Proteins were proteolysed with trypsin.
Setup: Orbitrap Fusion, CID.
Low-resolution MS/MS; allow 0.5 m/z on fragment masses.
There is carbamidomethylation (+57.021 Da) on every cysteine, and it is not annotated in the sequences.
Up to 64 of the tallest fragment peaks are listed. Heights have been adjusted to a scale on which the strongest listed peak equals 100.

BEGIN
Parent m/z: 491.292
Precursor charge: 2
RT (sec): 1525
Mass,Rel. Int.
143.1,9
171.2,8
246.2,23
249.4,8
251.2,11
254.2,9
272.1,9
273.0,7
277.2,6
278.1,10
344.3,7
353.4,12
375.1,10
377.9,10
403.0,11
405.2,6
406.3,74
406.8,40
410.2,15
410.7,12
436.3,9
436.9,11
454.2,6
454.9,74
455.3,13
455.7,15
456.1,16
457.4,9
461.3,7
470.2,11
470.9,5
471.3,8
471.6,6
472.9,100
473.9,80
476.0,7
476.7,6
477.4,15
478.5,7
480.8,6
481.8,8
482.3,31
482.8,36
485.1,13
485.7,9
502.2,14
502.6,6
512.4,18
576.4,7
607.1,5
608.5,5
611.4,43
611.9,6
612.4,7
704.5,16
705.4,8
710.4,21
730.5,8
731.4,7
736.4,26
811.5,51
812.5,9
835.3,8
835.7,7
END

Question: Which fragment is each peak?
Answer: 246.2 y2; 512.4 y4; 611.4 y5; 710.4 y6; 811.5 y7; 406.3 y7(2+); 171.2 b2; 272.1 b3; 470.2 b5; 736.4 b7; 254.2 b3-H2O; 143.1 a2; 482.8 precursor-H2O(2+); 812.5 y7 M+1

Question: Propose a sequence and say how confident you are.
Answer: GITVVHEVK (very high, 99%)

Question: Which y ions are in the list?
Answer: y2, y4, y5, y6 and y7.

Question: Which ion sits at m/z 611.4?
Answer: The ion at m/z 611.4 is y5, corresponding to the last 5 residues (VHEVK), charge 1+.

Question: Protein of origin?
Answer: Uncharacterized protein AT4g11790 (At4g11790, Q9T0E6), residues 325 to 333 (shared; other genes: 5).

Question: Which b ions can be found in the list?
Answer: b2, b3, b5 and b7.